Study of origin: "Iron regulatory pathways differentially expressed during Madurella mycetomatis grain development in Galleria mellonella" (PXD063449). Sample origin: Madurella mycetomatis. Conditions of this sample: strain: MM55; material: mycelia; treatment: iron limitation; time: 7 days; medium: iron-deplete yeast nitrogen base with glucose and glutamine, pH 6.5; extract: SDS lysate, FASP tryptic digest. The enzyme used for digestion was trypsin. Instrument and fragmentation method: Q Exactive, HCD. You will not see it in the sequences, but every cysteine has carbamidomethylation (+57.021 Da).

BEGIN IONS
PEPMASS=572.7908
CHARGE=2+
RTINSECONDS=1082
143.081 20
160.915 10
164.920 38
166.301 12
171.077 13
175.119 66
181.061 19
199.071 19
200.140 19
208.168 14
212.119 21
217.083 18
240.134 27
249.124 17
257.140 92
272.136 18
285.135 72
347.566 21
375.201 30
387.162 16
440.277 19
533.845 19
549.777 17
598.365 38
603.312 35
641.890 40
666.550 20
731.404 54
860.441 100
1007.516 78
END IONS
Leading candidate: HFEKVEAER, confident
Formula: C50H77N15O16
Calculated monoisotopic mass: 1143.5673 Da
Precursor error: -0.2 ppm
Explained intensity: 54%
Cleavages seen: 6 of 8
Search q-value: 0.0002
Species: Madurella mycetomatis
Ions assigned:
- y1+, 175.12
- y3+, 375.20
- y5+, 603.31
- y6+, 731.40
- y7+, 860.44
- y8+, 1007.52
- b2+, 285.14
- a2+, 257.14